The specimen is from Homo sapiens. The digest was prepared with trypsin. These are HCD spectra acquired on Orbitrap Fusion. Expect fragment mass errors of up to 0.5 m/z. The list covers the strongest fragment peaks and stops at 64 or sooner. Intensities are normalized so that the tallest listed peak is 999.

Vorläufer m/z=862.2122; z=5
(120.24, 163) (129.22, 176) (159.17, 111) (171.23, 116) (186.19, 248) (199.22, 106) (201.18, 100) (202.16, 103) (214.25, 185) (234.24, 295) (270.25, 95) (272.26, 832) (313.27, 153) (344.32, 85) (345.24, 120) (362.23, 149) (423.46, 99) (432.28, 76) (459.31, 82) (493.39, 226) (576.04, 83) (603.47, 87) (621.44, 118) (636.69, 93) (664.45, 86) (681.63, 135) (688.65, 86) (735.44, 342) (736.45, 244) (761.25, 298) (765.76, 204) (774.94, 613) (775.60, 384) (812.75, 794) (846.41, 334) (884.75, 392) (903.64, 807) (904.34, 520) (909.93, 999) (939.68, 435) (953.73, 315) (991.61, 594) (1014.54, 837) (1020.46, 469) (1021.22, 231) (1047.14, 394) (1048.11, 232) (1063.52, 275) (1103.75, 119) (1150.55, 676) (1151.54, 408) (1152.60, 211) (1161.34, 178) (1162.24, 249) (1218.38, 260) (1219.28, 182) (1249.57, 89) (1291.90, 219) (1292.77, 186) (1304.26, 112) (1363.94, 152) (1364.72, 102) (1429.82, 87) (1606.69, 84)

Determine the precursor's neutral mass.
Neutral mass = 5 × (m/z − 1.00728) = 4306.025 Da.

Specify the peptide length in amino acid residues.
40 residues.

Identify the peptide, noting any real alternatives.
- IDRSMIGEPTNFVHTAHVGSGDLFSGMNSVSSIQNQMQSK, 0.99

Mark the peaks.
909.93 = b26+++, 812.75 = b23+++, 1150.55 = y10, 774.94 = b22+++, 991.61 = b28+++, 904.34 = y26+++, 1020.46 = b29+++, 735.44 = y6, 234.24 = y2, 1063.52 = y9, 1218.38 = b23++, 493.39 = y4, 1291.90 = b24++, 129.22 = y1-H2O, 120.24 = imm F, 1363.94 = b26++, 362.23 = y3, 681.63 = b12++, 345.24 = y3-NH3, 621.44 = y5, 201.18 = a2, 1249.57 = y11, 603.47 = b5, 344.32 = y3-H2O, 576.04 = y10++, 432.28 = y7++

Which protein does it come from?
CDC42 small effector protein 2 (CDC42SE2, Q9NRR3), residues 24 to 63.

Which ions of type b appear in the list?
b5, b12, b22, b23, b24, b26, b28 and b29.